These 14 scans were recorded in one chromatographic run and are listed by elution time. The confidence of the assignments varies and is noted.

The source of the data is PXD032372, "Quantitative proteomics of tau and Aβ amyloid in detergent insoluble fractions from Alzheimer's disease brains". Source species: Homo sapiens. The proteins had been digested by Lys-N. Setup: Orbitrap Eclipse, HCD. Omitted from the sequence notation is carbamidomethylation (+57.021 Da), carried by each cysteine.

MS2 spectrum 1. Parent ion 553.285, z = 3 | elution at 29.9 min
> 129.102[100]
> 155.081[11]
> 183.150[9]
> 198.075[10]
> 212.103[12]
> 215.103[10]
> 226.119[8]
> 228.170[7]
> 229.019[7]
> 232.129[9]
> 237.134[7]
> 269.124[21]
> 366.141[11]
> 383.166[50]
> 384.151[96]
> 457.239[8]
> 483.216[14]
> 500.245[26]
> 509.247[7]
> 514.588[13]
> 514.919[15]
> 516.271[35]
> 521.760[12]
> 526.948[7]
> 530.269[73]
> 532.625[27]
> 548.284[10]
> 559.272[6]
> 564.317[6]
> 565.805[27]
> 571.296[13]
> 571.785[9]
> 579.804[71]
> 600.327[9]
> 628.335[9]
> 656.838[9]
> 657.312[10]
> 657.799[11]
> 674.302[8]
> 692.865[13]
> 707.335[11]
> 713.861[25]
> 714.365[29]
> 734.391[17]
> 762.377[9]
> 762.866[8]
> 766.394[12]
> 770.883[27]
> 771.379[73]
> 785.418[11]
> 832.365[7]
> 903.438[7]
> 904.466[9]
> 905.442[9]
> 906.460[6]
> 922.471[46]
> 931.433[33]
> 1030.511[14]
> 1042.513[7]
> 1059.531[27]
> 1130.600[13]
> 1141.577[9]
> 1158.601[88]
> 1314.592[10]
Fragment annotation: 155.081 -> internal PG | 212.103 -> internal PGG | 215.103 -> y2-17 | 228.170 -> b2 | 232.129 -> y2 | 237.134 -> internal HV | 269.124 -> internal PGGG | 383.166 -> internal PGGGN | 483.216 -> y6-17 | 500.245 -> y6 | 521.760 -> b10-17(2+) | 530.269 -> b10(2+) | 571.296 -> b11-17(2+) | 579.804 -> b11(2+) | 628.335 -> b12(2+) | 656.838 -> b13(2+) | 707.335 -> y15-17(2+) | 713.861 -> b15(2+) | 714.365 -> b15(2+) iso1 | 762.377 -> b16-17(2+) | 770.883 -> b16(2+) | 785.418 -> b8 | 904.466 -> b9-18 | 905.442 -> b9-17 | 922.471 -> b9 | 1042.513 -> b10-17 | 1059.531 -> b10 | 1130.600 -> a11 | 1141.577 -> b11-17 | 1158.601 -> b11
Leading candidate: KVGSLDNAHHVPGGGNV
Probability: 99%
Molecular formula: C70H112N24O23
Source protein: Microtubule-associated protein 2 (MAP2, P11137)
Protein positions: 1739-1755

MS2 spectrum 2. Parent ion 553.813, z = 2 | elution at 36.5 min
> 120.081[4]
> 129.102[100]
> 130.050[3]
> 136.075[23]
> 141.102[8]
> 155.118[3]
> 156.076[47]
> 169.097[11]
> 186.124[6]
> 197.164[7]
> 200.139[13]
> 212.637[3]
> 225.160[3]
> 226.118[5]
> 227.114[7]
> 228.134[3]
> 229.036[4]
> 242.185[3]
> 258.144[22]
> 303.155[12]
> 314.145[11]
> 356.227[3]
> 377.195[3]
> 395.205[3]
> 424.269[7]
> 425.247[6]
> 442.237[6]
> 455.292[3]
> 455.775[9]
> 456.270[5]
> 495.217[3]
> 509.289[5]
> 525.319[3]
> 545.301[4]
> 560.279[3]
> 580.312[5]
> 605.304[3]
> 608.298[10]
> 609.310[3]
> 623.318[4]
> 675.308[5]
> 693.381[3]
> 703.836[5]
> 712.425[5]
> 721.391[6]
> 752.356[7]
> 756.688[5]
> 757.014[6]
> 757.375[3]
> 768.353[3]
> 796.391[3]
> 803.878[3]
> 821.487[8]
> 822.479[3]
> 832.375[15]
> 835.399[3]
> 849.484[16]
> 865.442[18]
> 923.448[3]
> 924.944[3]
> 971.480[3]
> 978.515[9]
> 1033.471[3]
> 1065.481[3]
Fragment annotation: 225.160 -> b2-17 | 242.185 -> b2 | 258.144 -> y3 | 303.155 -> y6-18(2+) | 377.195 -> y4-18 | 395.205 -> y4 | 425.247 -> b7(2+) | 495.217 -> internal EVEH | 509.289 -> b9(2+) | 545.301 -> p-17(2+) | 605.304 -> y6-18 | 623.318 -> y6 | 712.425 -> b6 | 752.356 -> y7 | 821.487 -> a7 | 849.484 -> b7 | 865.442 -> y8 | 978.515 -> y9
Leading candidate: KLLEVEHPAA
Probability: 99%
Molecular formula: C50H83N13O15
Source protein: T-complex protein 1 subunit alpha (TCP1, P17987)
Protein positions: 63-72

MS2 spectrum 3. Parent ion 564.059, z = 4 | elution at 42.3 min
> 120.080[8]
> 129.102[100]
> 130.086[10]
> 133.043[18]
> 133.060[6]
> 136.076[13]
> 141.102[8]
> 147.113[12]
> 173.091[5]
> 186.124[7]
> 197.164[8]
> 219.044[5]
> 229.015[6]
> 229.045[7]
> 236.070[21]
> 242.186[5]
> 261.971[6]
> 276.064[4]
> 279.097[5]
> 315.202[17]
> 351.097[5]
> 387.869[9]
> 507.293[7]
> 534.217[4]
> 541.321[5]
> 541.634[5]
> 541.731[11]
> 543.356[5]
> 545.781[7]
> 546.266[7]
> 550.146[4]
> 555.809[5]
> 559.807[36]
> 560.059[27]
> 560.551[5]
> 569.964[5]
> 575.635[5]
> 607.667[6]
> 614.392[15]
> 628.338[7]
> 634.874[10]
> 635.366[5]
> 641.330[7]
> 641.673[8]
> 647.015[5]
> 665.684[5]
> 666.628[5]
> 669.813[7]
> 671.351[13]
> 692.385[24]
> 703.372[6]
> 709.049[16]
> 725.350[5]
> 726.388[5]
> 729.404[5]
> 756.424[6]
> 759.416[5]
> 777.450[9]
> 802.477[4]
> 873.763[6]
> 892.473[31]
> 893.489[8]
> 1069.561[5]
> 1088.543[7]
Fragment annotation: 129.102 -> y1-18 | 130.086 -> y1-17 | 147.113 -> y1 | 242.186 -> b2 | 315.202 -> y3 | 559.807 -> p-17(4+) | 560.059 -> p-17(4+) iso1 | 575.635 -> b15(3+) | 628.338 -> y17(3+) | 634.874 -> y12(2+) | 647.015 -> b17(3+) | 671.351 -> y18(3+) | 692.385 -> y13(2+) | 709.049 -> y19(3+) | 725.350 -> b6-17 | 756.424 -> y14(2+)
Leading candidate: KIEENQKDAENVGRLITPAK
Probability: 90%
Molecular formula: C96H165N29O33
Source protein: Calcium-dependent secretion activator 1 (CADPS, Q9ULU8)
Protein positions: 858-877

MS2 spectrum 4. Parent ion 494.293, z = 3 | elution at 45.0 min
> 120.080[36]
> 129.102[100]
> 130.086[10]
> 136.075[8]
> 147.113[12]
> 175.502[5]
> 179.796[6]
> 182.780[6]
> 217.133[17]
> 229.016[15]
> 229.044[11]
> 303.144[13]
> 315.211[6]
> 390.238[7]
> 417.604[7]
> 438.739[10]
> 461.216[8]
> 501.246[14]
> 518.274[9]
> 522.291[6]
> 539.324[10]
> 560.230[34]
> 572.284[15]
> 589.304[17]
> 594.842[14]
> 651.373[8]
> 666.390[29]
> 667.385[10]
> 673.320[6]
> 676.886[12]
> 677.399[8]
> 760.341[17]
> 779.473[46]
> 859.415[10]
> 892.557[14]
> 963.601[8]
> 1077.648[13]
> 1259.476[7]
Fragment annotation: 120.080 -> imm(F) | 129.102 -> y1-18 | 130.086 -> y1-17 | 136.075 -> imm(Y) | 147.113 -> y1 | 390.238 -> y6(2+) | 461.216 -> internal FQNA | 501.246 -> b4-17 | 518.274 -> b4 | 539.324 -> y9(2+) | 572.284 -> b5-17 | 589.304 -> b5 | 594.842 -> y10-17(2+) | 666.390 -> y5 | 676.886 -> y11(2+) | 779.473 -> y6 | 892.557 -> y7 | 963.601 -> y8 | 1077.648 -> y9
Leading candidate: KFQNALLVRYTK
Probability: 99%
Molecular formula: C69H113N19O17
Source protein: Albumin (ALB, P02768)
Protein positions: 426-437

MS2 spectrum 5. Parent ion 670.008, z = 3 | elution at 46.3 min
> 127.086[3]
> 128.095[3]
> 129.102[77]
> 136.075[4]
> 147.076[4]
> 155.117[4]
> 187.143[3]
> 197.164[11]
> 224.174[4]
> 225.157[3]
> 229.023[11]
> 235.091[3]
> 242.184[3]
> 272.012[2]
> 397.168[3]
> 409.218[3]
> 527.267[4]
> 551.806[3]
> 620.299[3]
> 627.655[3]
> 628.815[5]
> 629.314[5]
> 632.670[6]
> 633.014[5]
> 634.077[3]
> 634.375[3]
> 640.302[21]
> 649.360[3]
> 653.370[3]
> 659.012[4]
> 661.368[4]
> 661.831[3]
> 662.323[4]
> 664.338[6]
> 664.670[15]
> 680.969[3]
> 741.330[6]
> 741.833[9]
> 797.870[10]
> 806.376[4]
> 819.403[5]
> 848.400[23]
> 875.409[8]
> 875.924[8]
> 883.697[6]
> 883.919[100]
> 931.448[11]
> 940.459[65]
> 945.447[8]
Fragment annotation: 224.174 -> b2-18 | 225.157 -> b2-17 | 235.091 -> y2 | 242.184 -> b2 | 640.302 -> y10(2+) | 664.338 -> p-17(3+) | 741.330 -> y12(2+) | 741.833 -> y12(2+) iso1 | 797.870 -> y13(2+) | 848.400 -> y14(2+) | 875.409 -> y15-17(2+) | 883.919 -> y15(2+) | 931.448 -> y16-18(2+) | 940.459 -> y16(2+)
Leading candidate: KLATLSDQVNRRDFESE
Probability: 90%
Molecular formula: C84H138N26O31
Source protein: Unconventional myosin-XVIIIa (MYO18A, Q92614)
Protein positions: 1635-1651

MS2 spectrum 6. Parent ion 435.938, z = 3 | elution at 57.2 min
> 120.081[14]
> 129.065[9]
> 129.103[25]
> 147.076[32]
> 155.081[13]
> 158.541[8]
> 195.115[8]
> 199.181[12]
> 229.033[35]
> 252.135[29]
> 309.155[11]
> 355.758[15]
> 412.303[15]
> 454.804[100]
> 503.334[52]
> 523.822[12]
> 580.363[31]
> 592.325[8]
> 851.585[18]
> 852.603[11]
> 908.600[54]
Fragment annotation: 129.065 -> y2-18 | 147.076 -> y2 | 155.081 -> internal GP | 252.135 -> internal GPP | 309.155 -> internal GPPG | 454.804 -> b9(2+) | 503.334 -> b10(2+) | 580.363 -> b12(2+) | 851.585 -> b8 | 908.600 -> b9
Leading candidate: KGIRAVLLGPPGAG
Probability: 90%
Molecular formula: C59H104N18O15
Source protein: Adenylate kinase 2, mitochondrial (AK2, P54819)
Protein positions: 14-27

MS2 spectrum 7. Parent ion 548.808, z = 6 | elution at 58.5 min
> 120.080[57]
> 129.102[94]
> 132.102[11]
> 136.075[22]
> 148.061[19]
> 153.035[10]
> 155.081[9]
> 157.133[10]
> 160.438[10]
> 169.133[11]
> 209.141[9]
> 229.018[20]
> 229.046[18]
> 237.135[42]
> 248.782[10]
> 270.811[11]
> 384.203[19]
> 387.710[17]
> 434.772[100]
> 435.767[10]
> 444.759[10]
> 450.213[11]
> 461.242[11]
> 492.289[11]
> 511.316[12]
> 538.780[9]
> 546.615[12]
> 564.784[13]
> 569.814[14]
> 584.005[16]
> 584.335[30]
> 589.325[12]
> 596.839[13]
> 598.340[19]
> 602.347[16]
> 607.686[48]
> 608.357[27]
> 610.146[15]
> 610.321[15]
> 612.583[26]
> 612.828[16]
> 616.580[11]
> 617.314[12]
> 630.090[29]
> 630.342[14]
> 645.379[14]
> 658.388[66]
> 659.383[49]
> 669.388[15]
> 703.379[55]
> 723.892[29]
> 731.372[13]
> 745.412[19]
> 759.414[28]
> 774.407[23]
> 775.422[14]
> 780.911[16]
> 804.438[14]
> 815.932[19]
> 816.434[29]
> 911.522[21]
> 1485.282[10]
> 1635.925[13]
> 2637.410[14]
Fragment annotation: 120.080 -> imm(F) | 148.061 -> y1 | 387.710 -> y9(2+) | 461.242 -> y5 | 492.289 -> y11-17(2+) | 511.316 -> b5 | 584.335 -> b12-17(2+) | 589.325 -> y6 | 658.388 -> b6 | 703.379 -> y8 | 759.414 -> y24(3+) | 774.407 -> y9
Leading candidate: KPVVSFIAGLTAPPGRRM[Oxidation]GHAGAIIAGGKGGAKE
Probability: 60%
Close rivals: anything else (prob. 40%)

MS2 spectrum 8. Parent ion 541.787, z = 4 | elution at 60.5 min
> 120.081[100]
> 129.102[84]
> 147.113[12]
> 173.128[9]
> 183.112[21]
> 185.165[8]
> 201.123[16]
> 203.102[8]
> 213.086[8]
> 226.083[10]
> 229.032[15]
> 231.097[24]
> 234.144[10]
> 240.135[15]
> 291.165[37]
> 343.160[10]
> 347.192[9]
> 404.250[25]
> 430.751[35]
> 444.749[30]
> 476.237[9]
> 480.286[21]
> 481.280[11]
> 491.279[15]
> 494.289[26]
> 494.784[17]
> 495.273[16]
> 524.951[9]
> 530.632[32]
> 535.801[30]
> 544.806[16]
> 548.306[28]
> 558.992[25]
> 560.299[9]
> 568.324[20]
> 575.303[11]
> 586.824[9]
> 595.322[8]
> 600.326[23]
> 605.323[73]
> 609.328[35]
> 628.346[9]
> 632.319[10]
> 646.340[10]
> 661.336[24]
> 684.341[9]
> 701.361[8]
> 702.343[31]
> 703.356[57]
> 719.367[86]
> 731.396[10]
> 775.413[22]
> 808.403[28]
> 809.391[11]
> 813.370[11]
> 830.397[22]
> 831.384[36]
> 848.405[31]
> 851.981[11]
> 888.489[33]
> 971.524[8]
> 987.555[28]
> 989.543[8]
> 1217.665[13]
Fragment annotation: 120.081 -> b2-18(2+) | 129.102 -> y1-18 | 147.113 -> y1 | 173.128 -> internal VT-28 | 183.112 -> internal VT-18 | 201.123 -> internal VT | 203.102 -> internal TE-28 | 213.086 -> internal TE-18 | 231.097 -> internal TE | 234.144 -> y2 | 240.135 -> b2-17 | 291.165 -> y3 | 343.160 -> internal VEN | 404.250 -> y4 | 444.749 -> b8(2+) | 491.279 -> y5 | 494.289 -> b9(2+) | 535.801 -> b10-18(2+) | 544.806 -> b10(2+) | 548.306 -> y6 | 600.326 -> b11-18(2+) | 605.323 -> y7 | 609.328 -> b11(2+) | 628.346 -> b6 | 701.361 -> y8-18 | 702.343 -> y8-17 | 719.367 -> y8 | 775.413 -> b7 | 830.397 -> y9-18 | 831.384 -> y9-17 | 848.405 -> y9 | 888.489 -> b8 | 987.555 -> b9 | 1217.665 -> b11
Leading candidate: KQKGADFLVTEVENGGSLGSK
Probability: 99%
Molecular formula: C93H154N26O33
Source protein: Pyruvate kinase PKM (PKM, P14618)
Protein positions: 186-206

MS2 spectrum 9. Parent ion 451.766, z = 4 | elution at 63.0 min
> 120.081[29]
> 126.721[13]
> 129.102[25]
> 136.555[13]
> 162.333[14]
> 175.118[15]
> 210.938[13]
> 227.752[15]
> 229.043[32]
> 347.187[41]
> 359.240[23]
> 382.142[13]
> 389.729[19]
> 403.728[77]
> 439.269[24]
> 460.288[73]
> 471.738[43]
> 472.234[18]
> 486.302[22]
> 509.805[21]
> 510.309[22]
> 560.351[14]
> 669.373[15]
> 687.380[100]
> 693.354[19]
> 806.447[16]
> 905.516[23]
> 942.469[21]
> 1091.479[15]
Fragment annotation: 347.187 -> b6(2+) | 403.728 -> b7(2+) | 486.302 -> y4 | 509.805 -> b9(2+) | 510.309 -> b9(2+) iso1 | 687.380 -> y7 | 806.447 -> b7 | 905.516 -> b8
Leading candidate: KAQIHDLVLVGGSTRIP
Probability: 90%
Molecular formula: C80H138N24O23
Source protein: Heat shock 70 kDa protein 1A (HSPA1A, P0DMV8)
Protein positions: 328-344

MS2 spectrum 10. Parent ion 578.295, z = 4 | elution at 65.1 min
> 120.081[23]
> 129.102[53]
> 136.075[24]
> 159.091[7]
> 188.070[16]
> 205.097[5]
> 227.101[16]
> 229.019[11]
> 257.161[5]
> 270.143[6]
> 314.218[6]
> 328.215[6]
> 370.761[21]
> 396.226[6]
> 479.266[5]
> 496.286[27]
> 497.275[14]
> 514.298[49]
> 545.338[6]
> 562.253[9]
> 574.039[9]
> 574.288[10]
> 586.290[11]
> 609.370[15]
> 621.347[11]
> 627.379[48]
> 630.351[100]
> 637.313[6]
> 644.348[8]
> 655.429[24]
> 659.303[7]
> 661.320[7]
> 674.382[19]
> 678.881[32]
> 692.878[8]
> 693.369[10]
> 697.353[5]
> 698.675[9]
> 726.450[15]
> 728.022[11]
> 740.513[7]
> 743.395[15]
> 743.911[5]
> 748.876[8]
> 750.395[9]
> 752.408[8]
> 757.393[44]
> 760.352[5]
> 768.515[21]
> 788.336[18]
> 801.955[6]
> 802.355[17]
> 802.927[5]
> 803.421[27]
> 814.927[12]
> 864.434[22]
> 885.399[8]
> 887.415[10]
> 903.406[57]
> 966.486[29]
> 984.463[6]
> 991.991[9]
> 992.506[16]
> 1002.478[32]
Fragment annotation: 120.081 -> imm(F) | 159.091 -> imm(W) | 205.097 -> y1 | 574.039 -> p-17(4+) | 574.288 -> p-17(4+) iso1 | 586.290 -> b10(2+) | 637.313 -> y4 | 728.022 -> y17(3+) | 750.395 -> y5 | 864.434 -> y6 | 991.991 -> y15(2+)
Leading candidate: KAQEIDRSNEFKNLREFW
Probability: 90%
Molecular formula: C103H156N30O31
Source protein: Isovaleryl-CoA dehydrogenase, mitochondrial (IVD, P26440)
Protein positions: 67-84
Probably co-isolated: KRISGLIYEETRGVL, charge 3, m/z 578.67; its peaks: 545.338 -> y5 | 655.429 -> b6 | 674.382 -> y6 | 768.515 -> b7 | 803.421 -> y7 | 966.486 -> y8

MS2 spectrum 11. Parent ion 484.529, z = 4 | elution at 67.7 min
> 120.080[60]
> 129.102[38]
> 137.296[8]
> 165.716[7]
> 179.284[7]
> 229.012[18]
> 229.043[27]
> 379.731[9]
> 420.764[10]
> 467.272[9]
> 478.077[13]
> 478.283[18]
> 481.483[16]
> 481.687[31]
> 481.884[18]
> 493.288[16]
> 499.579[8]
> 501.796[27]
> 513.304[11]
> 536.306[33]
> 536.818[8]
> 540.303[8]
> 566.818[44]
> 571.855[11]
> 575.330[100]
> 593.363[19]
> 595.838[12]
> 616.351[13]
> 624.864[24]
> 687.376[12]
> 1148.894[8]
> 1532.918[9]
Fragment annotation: 120.080 -> imm(F) | 129.102 -> b2(2+) | 493.288 -> y8-17(2+) | 501.796 -> y8(2+) | 566.818 -> y9-17(2+) | 575.330 -> y9(2+) | 616.351 -> y10-17(2+) | 624.864 -> y10(2+) | 687.376 -> b6
Leading candidate: KKAPDFVFYAPRLRIN
Probability: 90%
Molecular formula: C92H143N25O21

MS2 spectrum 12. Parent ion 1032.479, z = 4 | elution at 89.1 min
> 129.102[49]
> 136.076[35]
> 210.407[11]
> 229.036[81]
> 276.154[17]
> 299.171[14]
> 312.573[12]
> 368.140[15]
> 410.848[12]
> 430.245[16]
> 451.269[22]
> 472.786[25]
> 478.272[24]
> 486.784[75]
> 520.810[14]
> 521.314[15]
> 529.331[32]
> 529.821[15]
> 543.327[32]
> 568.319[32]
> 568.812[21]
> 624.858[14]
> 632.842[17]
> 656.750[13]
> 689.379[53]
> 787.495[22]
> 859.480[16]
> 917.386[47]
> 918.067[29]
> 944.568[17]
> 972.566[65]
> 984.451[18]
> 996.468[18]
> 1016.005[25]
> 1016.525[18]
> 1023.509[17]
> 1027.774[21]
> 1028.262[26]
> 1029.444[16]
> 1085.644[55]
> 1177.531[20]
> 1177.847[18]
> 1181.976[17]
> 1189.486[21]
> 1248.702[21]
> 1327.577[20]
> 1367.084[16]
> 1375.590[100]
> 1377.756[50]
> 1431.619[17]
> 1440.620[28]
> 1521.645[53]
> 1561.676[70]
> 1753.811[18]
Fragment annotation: 136.076 -> imm(Y) | 276.154 -> y2 | 299.171 -> internal INA | 451.269 -> b7(2+) | 478.272 -> b8-17(2+) | 486.784 -> b8(2+) | 543.327 -> b9(2+) | 624.858 -> b10(2+) | 689.379 -> b11(2+) | 787.495 -> b6 | 917.386 -> y22(3+) | 944.568 -> a8 | 972.566 -> b8 | 1085.644 -> b9 | 1248.702 -> b10 | 1367.084 -> y22-17(2+) | 1375.590 -> y22(2+) | 1377.756 -> b11 | 1521.645 -> y24(2+) | 1561.676 -> y13
Leading candidate: KRFEIINAIYEPTEEECEWKPDEEDEISEELKE
Probability: 90%
Molecular formula: C180H272N42O67S
Source protein: Nucleosome assembly protein 1-like 1 (NAP1L1, P55209)
Protein positions: 116-148

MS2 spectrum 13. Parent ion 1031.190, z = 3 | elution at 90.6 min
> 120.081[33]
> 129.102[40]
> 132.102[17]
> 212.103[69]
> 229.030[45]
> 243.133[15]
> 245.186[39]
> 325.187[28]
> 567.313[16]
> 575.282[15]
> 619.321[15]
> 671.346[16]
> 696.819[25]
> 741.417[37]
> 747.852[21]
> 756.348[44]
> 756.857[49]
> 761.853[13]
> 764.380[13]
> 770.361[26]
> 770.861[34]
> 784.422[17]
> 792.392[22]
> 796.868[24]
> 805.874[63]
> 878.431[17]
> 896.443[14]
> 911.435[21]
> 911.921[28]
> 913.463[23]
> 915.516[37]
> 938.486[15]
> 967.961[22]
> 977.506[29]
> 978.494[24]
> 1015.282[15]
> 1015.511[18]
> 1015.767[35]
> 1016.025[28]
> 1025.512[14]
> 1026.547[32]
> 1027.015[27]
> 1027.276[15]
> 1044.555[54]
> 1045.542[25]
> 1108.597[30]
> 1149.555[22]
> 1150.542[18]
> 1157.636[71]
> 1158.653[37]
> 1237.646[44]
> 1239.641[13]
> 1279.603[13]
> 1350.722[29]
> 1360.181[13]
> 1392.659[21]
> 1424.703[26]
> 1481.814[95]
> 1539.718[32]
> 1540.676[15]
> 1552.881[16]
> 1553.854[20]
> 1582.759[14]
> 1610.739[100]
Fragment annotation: 120.081 -> imm(F) | 132.102 -> y1 | 212.103 -> internal PN | 243.133 -> internal LE | 245.186 -> y2 | 325.187 -> internal PNI | 567.313 -> internal PNILE | 575.282 -> b11(2+) | 696.819 -> b14(2+) | 741.417 -> y13(2+) | 761.853 -> b15-17(2+) | 764.380 -> b7 | 770.361 -> b15(2+) | 770.861 -> b15(2+) iso1 | 796.868 -> b16-18(2+) | 805.874 -> b16(2+) | 878.431 -> b8 | 911.435 -> b18(2+) | 915.516 -> y8 | 967.961 -> b19(2+) | 977.506 -> b9 | 1015.511 -> b20-18(2+) | 1025.512 -> p-17(3+) | 1026.547 -> y9-18 | 1044.555 -> y9 | 1149.555 -> b11 | 1157.636 -> y10 | 1392.659 -> b14 | 1481.814 -> y13 | 1539.718 -> b15 | 1552.881 -> y14 | 1610.739 -> b16
Leading candidate: KYGKDATNVGDEGGFAPNILENKEGLELL
Probability: 90%
Molecular formula: C136H215N35O47
Source protein: Alpha-enolase (ENO1, P06733)
Protein positions: 199-227

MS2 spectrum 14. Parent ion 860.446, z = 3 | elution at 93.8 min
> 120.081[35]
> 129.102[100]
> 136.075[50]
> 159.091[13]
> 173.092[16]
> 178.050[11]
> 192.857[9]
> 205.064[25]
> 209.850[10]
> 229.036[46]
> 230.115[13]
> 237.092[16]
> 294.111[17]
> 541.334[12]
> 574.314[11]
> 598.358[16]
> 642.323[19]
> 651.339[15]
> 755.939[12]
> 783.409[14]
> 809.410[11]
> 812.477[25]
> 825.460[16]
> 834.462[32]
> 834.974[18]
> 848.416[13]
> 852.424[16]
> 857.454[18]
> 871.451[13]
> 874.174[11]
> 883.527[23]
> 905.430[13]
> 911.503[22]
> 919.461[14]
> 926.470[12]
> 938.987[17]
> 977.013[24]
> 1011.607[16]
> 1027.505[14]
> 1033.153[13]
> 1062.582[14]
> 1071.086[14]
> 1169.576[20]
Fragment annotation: 136.075 -> imm(Y) | 173.092 -> y2-64 | 230.115 -> y3-64 | 237.092 -> y2 | 294.111 -> y3 | 598.358 -> b6 | 812.477 -> b8 | 825.460 -> b18-18(2+) | 834.462 -> b18(2+) | 883.527 -> b9 | 911.503 -> b20(2+) | 977.013 -> b21(2+)
Leading candidate: KEGGLLTLAGAKAALDGTPGMIGYGM[Oxidation]A
Probability: 90%
Molecular formula: C112H187N29O36S2
Source protein: Dihydropteridine reductase (QDPR, P09417)
Protein positions: 127-153